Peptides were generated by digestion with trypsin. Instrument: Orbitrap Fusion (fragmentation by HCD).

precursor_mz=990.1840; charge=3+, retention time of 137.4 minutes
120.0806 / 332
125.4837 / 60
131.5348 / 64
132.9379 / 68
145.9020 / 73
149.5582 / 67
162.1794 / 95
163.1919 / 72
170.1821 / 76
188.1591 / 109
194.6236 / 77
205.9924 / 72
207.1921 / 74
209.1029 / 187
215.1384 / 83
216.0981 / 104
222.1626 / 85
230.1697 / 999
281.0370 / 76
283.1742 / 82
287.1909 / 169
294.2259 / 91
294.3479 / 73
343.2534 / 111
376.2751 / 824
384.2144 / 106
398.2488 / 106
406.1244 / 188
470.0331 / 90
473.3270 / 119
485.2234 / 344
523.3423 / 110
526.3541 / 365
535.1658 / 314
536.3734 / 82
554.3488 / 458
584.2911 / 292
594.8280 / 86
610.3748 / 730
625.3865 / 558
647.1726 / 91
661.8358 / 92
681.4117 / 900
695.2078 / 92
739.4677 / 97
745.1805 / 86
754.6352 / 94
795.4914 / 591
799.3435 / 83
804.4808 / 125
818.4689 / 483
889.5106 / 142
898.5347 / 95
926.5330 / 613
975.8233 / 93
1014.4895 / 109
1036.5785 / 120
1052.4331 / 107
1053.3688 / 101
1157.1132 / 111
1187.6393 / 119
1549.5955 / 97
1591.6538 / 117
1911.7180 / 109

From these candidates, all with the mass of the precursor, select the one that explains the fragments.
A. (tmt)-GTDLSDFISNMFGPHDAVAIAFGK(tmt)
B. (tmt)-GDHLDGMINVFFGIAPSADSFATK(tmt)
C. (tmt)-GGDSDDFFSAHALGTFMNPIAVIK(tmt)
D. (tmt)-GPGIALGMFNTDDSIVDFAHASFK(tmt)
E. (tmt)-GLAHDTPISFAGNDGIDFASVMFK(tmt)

Result: D, (tmt)-GPGIALGMFNTDDSIVDFAHASFK(tmt). Matched fragment ions of the b and y series: 2 for A, 2 for B, 2 for C, 13 for D and 3 for E.

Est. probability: 0.99
What each peak is: 120.0806 F immonium; 209.1029 internal-AH; 216.0981 internal-NT; 230.1697 cleaved tag; 287.1909 b1; 376.2751 y1; 523.3423 y2; 526.3541 a4; 554.3488 b4; 610.3748 y3; 625.3865 b5; 681.4117 y4; 795.4914 b7; 818.4689 y5; 889.5106 y6; 898.5347 a8; 926.5330 b8; 1036.5785 y7; 1187.6393 b10